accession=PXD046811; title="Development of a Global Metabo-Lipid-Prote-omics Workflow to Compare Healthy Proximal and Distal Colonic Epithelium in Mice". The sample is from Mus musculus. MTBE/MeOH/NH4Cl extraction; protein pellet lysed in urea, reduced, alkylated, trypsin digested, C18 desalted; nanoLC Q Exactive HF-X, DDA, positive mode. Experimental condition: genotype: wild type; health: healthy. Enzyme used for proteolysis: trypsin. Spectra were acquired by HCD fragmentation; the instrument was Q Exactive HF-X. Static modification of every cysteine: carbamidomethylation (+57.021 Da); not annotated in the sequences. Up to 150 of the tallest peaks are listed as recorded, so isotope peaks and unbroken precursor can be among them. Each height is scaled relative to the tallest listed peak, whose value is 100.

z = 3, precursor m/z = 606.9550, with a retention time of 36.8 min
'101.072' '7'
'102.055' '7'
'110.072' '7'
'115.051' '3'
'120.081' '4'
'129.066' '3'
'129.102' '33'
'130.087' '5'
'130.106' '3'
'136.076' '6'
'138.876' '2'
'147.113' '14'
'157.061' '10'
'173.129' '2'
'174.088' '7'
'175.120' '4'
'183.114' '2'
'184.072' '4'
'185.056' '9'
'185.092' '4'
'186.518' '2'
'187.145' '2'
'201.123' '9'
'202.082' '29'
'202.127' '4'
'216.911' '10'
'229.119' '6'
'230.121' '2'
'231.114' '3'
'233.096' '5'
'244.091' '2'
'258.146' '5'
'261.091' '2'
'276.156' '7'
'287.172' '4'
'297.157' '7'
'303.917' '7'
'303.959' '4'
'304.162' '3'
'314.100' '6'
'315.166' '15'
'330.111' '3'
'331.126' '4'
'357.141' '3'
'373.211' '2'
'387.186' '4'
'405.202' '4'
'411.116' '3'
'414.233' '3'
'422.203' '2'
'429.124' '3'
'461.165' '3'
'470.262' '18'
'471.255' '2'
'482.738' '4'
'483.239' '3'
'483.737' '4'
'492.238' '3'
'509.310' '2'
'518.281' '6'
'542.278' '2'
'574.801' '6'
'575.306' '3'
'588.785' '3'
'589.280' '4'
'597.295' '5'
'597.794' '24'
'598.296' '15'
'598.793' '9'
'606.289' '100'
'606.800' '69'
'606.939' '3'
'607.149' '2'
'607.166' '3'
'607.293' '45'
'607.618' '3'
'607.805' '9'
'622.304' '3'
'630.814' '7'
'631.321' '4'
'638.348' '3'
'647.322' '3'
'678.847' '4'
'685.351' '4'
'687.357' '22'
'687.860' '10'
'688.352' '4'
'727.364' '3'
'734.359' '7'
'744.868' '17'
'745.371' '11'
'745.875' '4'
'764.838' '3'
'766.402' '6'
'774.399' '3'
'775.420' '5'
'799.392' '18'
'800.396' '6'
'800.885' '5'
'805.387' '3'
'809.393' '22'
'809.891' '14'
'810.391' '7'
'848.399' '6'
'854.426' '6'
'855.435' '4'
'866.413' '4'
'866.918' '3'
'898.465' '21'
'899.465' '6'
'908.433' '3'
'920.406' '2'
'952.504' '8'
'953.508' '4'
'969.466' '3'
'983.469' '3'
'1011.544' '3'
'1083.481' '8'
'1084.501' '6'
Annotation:
- 147.113: y1
- 276.156: y2
- 405.202: y3
- 518.281: y4
- 647.322: y5
- 734.359: y6
- 848.399: y7
- 630.814: y10++
- 687.357: y11++
- 744.868: y12++
- 809.393: y13++
- 866.413: y14++
- 202.082: b2
- 331.126: b3
- 422.203: b7++
- 129.102: y1-H2O
- 130.087: y1-NH3
- 258.146: y2-H2O
- 387.186: y3-H2O
- 315.166: y5-H2O++
- 622.304: y10-NH3++
- 678.847: y11-NH3++
- 800.885: y13-NH3++
- 184.072: b2-H2O
- 185.056: b2-NH3
- 314.100: b3-NH3
- 429.124: b4-NH3
- 174.088: a2
- 101.072: imm(Q)
- 102.055: imm(E)
- 130.106: y1-H2O isotope
- 631.321: y10++ isotope
- 687.860: y11++ isotope
- 745.371: y12++ isotope
- 745.875: y12++ 2nd isotope
- 809.891: y13++ isotope
- 810.391: y13++ 2nd isotope
- 866.918: y14++ isotope
Sequence: SNEDLRQQNSELEEK (99%)
Modified residues: none
Formula: C72H119N23O32
Backbone bonds with an ion: 13 of 14
Protein match: Golgin subfamily A member 2 (Golga2, Q921M4)
Location: 306-320
Organism: Mus musculus
Order taken from the database: R6-Q7